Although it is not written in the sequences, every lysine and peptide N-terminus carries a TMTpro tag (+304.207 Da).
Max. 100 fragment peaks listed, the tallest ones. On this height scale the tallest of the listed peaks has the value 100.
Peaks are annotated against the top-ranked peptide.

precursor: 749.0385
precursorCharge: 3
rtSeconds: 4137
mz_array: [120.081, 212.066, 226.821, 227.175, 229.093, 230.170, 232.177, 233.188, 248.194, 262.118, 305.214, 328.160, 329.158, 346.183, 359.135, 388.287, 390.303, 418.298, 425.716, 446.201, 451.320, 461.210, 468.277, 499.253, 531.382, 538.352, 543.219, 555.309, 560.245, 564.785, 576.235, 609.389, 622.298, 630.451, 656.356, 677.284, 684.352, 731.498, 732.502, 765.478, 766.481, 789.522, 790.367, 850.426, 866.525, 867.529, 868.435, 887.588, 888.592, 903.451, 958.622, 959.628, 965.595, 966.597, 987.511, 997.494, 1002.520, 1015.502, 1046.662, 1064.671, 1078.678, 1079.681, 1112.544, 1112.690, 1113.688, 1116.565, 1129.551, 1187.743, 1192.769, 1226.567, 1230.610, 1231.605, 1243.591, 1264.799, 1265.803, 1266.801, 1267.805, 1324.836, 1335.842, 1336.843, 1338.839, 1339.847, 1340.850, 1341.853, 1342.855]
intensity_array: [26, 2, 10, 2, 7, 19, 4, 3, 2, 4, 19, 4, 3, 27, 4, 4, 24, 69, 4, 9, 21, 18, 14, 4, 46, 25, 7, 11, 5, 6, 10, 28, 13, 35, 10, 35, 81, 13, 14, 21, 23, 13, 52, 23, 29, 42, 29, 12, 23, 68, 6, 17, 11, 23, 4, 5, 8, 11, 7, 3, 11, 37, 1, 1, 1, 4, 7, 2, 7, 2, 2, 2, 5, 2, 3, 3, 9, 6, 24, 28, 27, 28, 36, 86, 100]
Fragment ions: 346.18 -> y_3 | 461.21 -> y_4 | 576.24 -> y_5 | 677.28 -> y_6 | 790.37 -> y_7 | 903.45 -> y_8 | 1002.52 -> y_9 | 1116.57 -> y_10 | 1230.61 -> y_11 | 468.28 -> b_1 | 555.31 -> b_2 | 684.35 -> b_3 | 868.44 -> b_5 | 1015.50 -> b_6 | 1129.55 -> b_7 | 1243.59 -> b_8 | 329.16 -> y_3-NH3 | 850.43 -> b_5-H2O | 997.49 -> b_6-H2O | 1226.57 -> b_8-NH3 | 656.36 -> a_3 | 987.51 -> a_6 | 328.16 -> internal-NNV | 446.20 -> internal-PSFN | 560.25 -> internal-PSFNN | 120.08 -> imm(F) | 305.21 -> tag ion | 1231.61 -> y_11 iso1
Match: YSEPSFNNVIITDDNGR, probability 99%
Modified residues: only the fixed ones | Molecular formula: C91[13C]7H150N24[15N]2O34 | Cleavages seen: 13 of 16 | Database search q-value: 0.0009 | Protein match: Prepilin-type N-terminal cleavage/methylation domain-containing protein (Bd2724, Q6MJP6) | Residues: 65-81 | Organism: Bdellovibrio bacteriovorus | Measured neutral mass: 2244.094 Da | Stretches of unproven order: P4-S5, N15-R17
Another precursor seems to contribute: ILVTGVASK (2+), giving 451.32 -> y_1 | 531.38 -> b_2 | 538.35 -> y_2 | 609.39 -> y_3 | 630.45 -> b_3 | 731.50 -> b_4 | 765.48 -> y_5 | 866.53 -> y_6 | 887.59 -> b_6 | 958.62 -> b_7 | 965.60 -> y_7 | 1078.68 -> y_8

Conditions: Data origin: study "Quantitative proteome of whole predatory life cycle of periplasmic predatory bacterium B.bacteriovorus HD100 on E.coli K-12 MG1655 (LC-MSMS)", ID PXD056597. The sample comes from Bdellovibrio bacteriovorus HD100. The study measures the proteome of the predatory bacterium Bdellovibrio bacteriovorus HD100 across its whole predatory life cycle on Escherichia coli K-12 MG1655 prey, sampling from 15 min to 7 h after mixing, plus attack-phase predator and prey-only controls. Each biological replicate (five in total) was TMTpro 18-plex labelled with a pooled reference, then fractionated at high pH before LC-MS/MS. Recorded for this sample: strain: HD100 and K-12 MG1655; material: cell pellet; genotype: wild type; medium: Ca/HEPES buffer. Enzyme: trypsin. Measurements were performed with Orbitrap Fusion Lumos as the instrument.